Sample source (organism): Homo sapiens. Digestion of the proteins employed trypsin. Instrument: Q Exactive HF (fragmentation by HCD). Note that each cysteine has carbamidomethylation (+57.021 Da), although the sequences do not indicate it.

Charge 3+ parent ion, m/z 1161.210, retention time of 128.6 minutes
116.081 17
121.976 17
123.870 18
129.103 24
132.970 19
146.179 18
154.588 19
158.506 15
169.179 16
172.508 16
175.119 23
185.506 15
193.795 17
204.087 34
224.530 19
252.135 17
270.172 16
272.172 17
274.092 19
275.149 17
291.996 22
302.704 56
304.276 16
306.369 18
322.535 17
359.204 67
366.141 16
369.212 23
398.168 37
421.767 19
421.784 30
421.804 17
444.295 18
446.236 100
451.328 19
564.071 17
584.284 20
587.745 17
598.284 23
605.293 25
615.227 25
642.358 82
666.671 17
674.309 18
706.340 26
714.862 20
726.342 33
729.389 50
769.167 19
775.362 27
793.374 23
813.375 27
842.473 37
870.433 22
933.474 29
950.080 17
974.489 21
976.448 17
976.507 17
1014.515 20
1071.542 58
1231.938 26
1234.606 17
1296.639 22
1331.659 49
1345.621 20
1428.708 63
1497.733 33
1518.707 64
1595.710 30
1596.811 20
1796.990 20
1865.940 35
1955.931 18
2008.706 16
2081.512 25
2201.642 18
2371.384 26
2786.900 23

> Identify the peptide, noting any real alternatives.
SSPGLYTSPGQDSLQPTAVS[Phospho]PPYGGDISPVSPSR - 99%

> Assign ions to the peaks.
- 446.236: y(4)
- 642.358: y(6)
- 359.204: y(3)
- 1518.707: b(15)
- 1428.708: y(14)
- 1071.542: y(11)
- 729.389: y(7)
- 1331.659: y(13)
- 398.168: PGQD internal
- 842.473: y(8)
- 1865.940: y(19)-H3PO4
- 1497.733: y(15)-H3PO4
- 1595.710: y(15)
- 933.474: y(19)-H3PO4^2+
- 775.362: b(8)-H2O
- 706.340: b(7)
- 605.293: b(6)
- 369.212: PTAV internal
- 793.374: b(8)
- 175.119: y(1)
- 598.284: PGQDSL internal
- 714.862: y(14)^2+
- 1014.515: y(10)
- 1596.811: y(16)-H3PO4
- 1955.931: b(20)-H3PO4
- 1234.606: y(12)